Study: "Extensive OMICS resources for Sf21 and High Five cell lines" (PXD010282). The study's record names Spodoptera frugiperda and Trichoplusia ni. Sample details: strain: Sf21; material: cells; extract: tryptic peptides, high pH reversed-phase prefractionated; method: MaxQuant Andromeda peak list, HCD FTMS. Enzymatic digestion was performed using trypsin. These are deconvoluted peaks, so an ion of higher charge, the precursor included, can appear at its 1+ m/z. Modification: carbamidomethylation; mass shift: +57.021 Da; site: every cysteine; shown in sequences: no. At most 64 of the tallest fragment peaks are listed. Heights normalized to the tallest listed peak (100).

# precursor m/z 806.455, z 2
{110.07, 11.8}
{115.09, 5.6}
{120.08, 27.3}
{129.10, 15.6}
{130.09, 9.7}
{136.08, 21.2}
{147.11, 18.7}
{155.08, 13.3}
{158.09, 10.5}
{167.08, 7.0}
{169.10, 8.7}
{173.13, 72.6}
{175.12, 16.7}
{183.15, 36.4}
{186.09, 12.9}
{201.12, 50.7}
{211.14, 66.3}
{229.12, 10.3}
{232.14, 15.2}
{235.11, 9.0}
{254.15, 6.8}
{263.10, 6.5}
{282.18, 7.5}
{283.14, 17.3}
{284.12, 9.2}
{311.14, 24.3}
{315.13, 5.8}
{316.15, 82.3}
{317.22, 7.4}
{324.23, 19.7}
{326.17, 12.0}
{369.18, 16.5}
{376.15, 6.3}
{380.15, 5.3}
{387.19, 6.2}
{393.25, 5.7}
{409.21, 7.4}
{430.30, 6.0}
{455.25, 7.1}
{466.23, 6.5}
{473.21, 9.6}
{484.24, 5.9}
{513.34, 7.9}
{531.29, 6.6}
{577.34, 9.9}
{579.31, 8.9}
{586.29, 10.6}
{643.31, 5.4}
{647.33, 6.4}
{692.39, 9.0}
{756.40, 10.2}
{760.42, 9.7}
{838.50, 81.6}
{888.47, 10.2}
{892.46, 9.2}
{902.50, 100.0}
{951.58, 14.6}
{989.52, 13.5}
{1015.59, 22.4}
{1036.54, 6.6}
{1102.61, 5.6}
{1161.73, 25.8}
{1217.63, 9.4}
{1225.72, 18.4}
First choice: SLDAPLLPLDM(ox)IGIK - 99%
Molecular formula: C73H126N16O22S
Calculated monoisotopic mass: 1610.8953 Da
Specificity: one end was not made by the enzyme
What each peak is: 129.10 -> y1-H2O; 130.09 -> y1-NH3; 147.11 -> y1; 169.10 -> internal AP; 173.13 -> a2; 183.15 -> internal PL-CO; 201.12 -> b2; 211.14 -> internal PL; 229.12 -> internal LD; 282.18 -> internal APL; 284.12 -> internal DAP; 316.15 -> b3; 317.22 -> y3; 324.23 -> internal PLL; 326.17 -> internal PLD; 369.18 -> b4-H2O; 387.19 -> b4; 430.30 -> y4; 466.23 -> b5-H2O; 473.21 -> internal PLDM(ox); 484.24 -> b5; 513.34 -> y5-CH4SO; 577.34 -> y5; 579.31 -> b6-H2O; 586.29 -> internal PLDM(ox)I; 643.31 -> internal PLDM(ox)IG; 692.39 -> b7-H2O; 838.50 -> y8-CH4SO; 902.50 -> y8; 951.58 -> y9-CH4SO; 1015.59 -> y9; 1161.73 -> y11-CH4SO; 1225.72 -> y11